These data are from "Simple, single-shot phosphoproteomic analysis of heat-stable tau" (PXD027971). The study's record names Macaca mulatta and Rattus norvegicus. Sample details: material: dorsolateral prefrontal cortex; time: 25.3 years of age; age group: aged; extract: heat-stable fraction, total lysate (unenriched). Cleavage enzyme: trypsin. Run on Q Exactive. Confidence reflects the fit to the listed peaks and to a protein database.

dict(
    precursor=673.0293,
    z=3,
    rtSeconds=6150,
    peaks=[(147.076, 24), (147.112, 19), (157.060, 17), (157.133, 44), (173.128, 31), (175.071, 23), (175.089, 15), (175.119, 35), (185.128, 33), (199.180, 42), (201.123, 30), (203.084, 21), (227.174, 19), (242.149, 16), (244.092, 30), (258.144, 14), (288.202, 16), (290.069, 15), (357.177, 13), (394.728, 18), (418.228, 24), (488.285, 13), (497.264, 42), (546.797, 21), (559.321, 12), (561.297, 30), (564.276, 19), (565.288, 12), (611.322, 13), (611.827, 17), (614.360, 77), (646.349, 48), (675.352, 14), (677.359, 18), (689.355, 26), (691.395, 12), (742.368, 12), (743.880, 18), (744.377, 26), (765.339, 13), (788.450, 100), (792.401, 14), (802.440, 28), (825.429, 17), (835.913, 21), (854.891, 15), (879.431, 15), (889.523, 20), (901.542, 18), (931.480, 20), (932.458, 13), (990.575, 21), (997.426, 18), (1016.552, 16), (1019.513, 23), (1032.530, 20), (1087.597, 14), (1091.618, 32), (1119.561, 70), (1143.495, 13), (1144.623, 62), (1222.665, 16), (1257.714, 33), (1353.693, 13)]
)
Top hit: LASTNSSVLGADLPSSLKEK (prob. 0.90)
Modified residues: none | Formula: C86H149N23O32 | Precursor error: -3.9 ppm | Intensity explained: 29% | Cleavages seen: 9 of 19 | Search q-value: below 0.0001 | Precursor neutral mass: 2016.066 Da | Residues whose order the peaks leave open: L1-A2, S3-V8, S15-E19
Marked peaks: 147.112 y(1)+; 691.395 y(6)+; 788.450 y(7)+; 394.728 y(7)++; 901.542 y(8)+; 1016.552 y(9)+; 1087.597 y(10)+; 1144.623 y(11)+; 1257.714 y(12)+; 185.128 b(2)+; 258.144 y(2)-H2O+; 742.368 b(8)-H2O+; 157.133 a(2)+; 242.149 internal LGA; 244.092 internal GAD; 357.177 internal LGAD